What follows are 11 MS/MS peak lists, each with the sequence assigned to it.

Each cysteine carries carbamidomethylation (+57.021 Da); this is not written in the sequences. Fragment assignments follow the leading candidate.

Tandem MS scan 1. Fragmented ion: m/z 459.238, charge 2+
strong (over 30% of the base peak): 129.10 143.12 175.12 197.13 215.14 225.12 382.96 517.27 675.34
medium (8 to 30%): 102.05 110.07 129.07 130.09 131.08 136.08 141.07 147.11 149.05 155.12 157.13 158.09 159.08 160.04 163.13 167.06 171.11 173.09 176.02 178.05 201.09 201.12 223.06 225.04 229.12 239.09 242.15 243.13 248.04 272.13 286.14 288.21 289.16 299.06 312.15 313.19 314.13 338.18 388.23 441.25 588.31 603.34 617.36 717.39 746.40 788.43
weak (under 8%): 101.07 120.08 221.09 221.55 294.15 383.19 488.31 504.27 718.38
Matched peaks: {"y1 +R": 175.12, "y2 +N": 289.16, "y3 +V": 388.23, "y4 +E": 517.27, "y5 +A": 588.31, "y6 +S": 675.34, "y6++": 338.18, "y7 +L": 788.43, "b2 +EL": 243.13, "y1-NH3": 158.09, "y2-NH3": 272.13, "y5-NH3++": 286.14, "b2-H2O": 225.12, "b3-H2O": 312.15, "b4-H2O": 383.19, "a1": 102.05, "a2": 215.14}
Best hit: ELSAEVNR
Reliability: 99%
Other candidates: none
Intensity explained: 36%; Bond coverage: 7 of 7; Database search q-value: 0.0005; Observed mass: 916.461 Da

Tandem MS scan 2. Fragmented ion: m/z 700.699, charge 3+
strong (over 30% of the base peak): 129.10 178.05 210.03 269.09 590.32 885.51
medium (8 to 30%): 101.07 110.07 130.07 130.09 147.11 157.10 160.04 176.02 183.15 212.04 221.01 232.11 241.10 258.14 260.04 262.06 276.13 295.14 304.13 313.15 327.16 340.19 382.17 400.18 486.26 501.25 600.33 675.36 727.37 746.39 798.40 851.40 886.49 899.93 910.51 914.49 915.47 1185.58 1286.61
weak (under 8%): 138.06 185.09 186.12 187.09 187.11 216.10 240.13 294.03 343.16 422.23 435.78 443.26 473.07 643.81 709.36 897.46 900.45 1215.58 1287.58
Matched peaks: {"y1 +K": 147.11, "y6": 675.36, "y8 +PL": 885.51, "y8++": 443.26, "b2 +KG": 186.12, "b6": 600.33, "b8++ +KD": 422.23, "b11 +DEQ": 1215.58, "y1-H2O": 129.10, "y1-NH3": 130.09, "y2-H2O": 258.14, "y4-NH3": 486.26, "Imm-Q": 101.07}
Best hit: KGESVVKDDEQPLTANLEK
Reliability: 90%
Other candidates: none
Intensity explained: 22%; Bond coverage: 6 of 18; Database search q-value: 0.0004; Observed mass: 2099.075 Da

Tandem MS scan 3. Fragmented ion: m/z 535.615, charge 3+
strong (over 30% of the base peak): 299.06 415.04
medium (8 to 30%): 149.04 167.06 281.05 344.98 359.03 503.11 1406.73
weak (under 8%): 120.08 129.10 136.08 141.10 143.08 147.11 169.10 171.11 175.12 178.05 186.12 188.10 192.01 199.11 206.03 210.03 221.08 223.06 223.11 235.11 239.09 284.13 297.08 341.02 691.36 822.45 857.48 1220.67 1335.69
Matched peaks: {"y1 +R": 175.12, "y6": 822.45, "y10": 1220.67, "y11 +D": 1335.69, "y12 +A": 1406.73, "b2 +TP": 199.11, "a2": 171.11}
Best hit: TPADGLLDWHRPAR
Reliability: 90%
Other candidates: none
Intensity explained: 11%; Bond coverage: 5 of 13; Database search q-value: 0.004; Observed mass: 1603.823 Da

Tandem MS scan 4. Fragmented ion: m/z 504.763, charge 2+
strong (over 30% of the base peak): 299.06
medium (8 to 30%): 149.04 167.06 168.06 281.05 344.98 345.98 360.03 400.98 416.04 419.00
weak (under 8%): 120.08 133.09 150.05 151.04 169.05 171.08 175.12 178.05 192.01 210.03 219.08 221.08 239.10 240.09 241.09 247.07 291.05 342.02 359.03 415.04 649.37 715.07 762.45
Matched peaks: {"y1 +R": 175.12, "y5": 649.37, "y6 +L": 762.45, "b2 +DM": 247.07, "a2": 219.08, "Imm-F": 120.08}
Best hit: DMLEVFVR
Reliability: 90%
Other candidates: none
Intensity explained: 4%; Bond coverage: 3 of 7; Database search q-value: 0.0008; Observed mass: 1007.511 Da

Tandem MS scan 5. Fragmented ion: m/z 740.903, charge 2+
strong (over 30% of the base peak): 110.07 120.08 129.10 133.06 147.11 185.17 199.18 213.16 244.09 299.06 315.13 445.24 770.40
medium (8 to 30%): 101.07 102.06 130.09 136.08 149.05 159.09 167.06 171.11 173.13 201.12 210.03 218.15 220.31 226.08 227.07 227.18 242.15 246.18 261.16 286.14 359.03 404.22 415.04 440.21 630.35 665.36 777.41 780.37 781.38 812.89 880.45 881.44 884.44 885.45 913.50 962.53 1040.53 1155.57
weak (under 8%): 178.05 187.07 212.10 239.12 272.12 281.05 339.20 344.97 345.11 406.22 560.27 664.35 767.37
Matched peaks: {"y1 +K": 147.11, "y2 +N": 261.16, "y4 +PS": 445.24, "y5 +D": 560.27, "y7 +PL": 770.40, "y8 +N": 884.44, "y10 +GV": 1040.53, "y11 +D": 1155.57, "b2 +VL": 213.16, "y1-H2O": 129.10, "y1-NH3": 130.09, "a2": 185.17, "DGV internal": 272.12, "IDG internal": 286.14, "NPLD internal": 440.21}
Best hit: VLIDGVNPLDPSNK
Reliability: 99%
Other candidates: none
Intensity explained: 35%; Bond coverage: 9 of 13; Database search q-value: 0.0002; Observed mass: 1479.791 Da

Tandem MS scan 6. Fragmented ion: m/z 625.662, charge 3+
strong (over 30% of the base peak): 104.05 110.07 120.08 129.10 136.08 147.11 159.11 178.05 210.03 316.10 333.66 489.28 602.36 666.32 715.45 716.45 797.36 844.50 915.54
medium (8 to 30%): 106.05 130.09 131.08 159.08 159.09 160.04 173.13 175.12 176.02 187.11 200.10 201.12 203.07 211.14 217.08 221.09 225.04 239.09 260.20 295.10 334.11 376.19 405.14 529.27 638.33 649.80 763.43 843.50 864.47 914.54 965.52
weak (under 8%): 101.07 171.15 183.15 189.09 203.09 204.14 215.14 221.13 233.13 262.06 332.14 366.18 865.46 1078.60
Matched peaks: {"y1 +K": 147.11, "y2 +L": 260.20, "y7": 763.43, "y8 +T": 864.47, "y9 +T": 965.52, "y10 +L": 1078.60, "b5": 529.27, "b6 +H": 666.32, "b6++": 333.66, "b7 +M": 797.36, "b12++": 649.80, "y1-H2O": 129.10, "y1-NH3": 130.09, "a6": 638.33, "Imm-M": 104.05, "Imm-H": 110.07, "Imm-F": 120.08}
Best hit: KGDEVHMLTTGEFAVLK
Reliability: 99%
Other candidates: none
Intensity explained: 39%; Bond coverage: 9 of 16; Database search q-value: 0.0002; Observed mass: 1873.964 Da

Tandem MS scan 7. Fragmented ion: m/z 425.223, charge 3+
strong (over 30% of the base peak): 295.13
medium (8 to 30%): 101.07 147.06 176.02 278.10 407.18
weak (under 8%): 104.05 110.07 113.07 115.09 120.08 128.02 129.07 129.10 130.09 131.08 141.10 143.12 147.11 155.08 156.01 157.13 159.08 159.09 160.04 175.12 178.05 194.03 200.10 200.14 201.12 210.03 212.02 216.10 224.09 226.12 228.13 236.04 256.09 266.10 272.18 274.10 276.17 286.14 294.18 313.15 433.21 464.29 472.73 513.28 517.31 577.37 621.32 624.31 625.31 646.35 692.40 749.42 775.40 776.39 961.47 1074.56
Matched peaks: {"y1 +R": 175.12, "y4 +VKD": 517.31, "y5 +E": 646.35, "y6 +E": 775.40, "y7 +W": 961.47, "y8 +L": 1074.56, "b2 +GA": 129.07, "b3 +A": 200.10, "y7-NH3++": 472.73, "a2": 101.07, "Imm-W": 159.09}
Best hit: GAALWEEVKDR
Reliability: 99%
Other candidates: none
Intensity explained: 18%; Bond coverage: 7 of 10; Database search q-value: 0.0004; Observed mass: 1272.647 Da

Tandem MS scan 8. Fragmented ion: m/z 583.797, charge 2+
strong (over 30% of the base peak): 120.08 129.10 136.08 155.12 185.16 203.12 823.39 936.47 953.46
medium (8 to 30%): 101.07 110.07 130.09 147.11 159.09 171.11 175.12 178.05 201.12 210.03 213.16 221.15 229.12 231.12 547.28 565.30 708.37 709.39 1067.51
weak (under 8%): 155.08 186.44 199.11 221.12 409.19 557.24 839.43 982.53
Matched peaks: {"y1 +R": 175.12, "y6": 708.37, "y7 +D": 823.39, "y8 +L": 936.47, "y9 +M": 1067.51, "b2 +VM": 231.12, "a2": 203.12, "Imm-Y": 136.08}
Best hit: VMLDAYLEGR
Reliability: 99%
Other candidates: none
Intensity explained: 32%; Bond coverage: 5 of 9; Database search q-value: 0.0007; Observed mass: 1165.579 Da

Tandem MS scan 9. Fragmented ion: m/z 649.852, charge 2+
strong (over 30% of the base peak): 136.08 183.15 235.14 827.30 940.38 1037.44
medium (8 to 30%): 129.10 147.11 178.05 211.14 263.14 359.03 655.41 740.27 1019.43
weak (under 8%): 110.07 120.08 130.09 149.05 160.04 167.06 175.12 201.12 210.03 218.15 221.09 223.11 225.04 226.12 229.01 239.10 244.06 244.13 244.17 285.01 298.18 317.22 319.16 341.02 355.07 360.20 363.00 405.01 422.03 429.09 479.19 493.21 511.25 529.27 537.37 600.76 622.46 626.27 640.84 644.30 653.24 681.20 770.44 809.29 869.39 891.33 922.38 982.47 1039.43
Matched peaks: {"y1 +K": 147.11, "y2 +A": 218.15, "y3 +V": 317.22, "y7": 655.41, "y8 +D": 770.44, "b5": 529.27, "b6 +D": 644.30, "b9 +PGA": 869.39, "b10 +I": 982.47, "y1-H2O": 129.10, "y1-NH3": 130.09, "y2-NH3": 201.12, "b5-H2O": 511.25, "b6-H2O": 626.27, "prec-H2O++": 640.84}
Best hit: EGDKVDPGAIVAK
Reliability: 90%
Other candidates: none
Intensity explained: 10%; Bond coverage: 6 of 12; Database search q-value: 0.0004; Observed mass: 1297.689 Da

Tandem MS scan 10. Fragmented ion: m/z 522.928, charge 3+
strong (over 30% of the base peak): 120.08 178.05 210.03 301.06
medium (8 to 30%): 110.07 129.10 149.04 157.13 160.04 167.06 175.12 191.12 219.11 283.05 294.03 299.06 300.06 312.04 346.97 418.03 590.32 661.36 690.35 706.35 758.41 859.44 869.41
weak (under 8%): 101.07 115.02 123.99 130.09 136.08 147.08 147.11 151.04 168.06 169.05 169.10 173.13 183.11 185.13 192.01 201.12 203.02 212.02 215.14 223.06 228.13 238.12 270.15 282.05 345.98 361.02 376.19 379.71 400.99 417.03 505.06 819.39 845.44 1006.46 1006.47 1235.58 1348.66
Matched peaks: {"y1 +R": 175.12, "y7": 706.35, "y8 +Y": 869.41, "y9 +H": 1006.47, "y11 +TQ": 1235.58, "y12 +L": 1348.66, "b2 +AF": 219.11, "a2": 191.12, "Imm-Q": 101.07, "Imm-H": 110.07, "Imm-F": 120.08, "Imm-Y": 136.08}
Best hit: AFLTQHYGGTTTNR
Reliability: 90%
Other candidates: none
Intensity explained: 22%; Bond coverage: 6 of 13; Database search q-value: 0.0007; Observed mass: 1565.762 Da

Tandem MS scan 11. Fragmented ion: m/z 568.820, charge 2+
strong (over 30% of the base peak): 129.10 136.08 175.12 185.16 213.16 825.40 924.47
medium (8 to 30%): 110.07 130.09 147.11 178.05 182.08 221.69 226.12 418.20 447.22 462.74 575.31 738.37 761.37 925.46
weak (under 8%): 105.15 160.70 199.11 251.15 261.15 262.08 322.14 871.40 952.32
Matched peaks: {"y1 +K": 147.11, "y2 +N": 261.15, "y4 +GE": 447.22, "y5 +K": 575.31, "y6 +Y": 738.37, "y7 +S": 825.40, "y8 +V": 924.47, "y8++": 462.74, "b2 +VL": 213.16, "y1-H2O": 129.10, "y1-NH3": 130.09, "a2": 185.16, "Imm-Y": 136.08}
Best hit: VLVSYKGENK
Reliability: 99%
Other candidates: none
Intensity explained: 69%; Bond coverage: 7 of 9; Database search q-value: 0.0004; Protein's organism: Homo sapiens; Observed mass: 1135.625 Da

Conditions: Proteolytic enzyme: trypsin. Spectra from Orbitrap Fusion. Charge deconvolution was applied to those fragments whose charge was readable.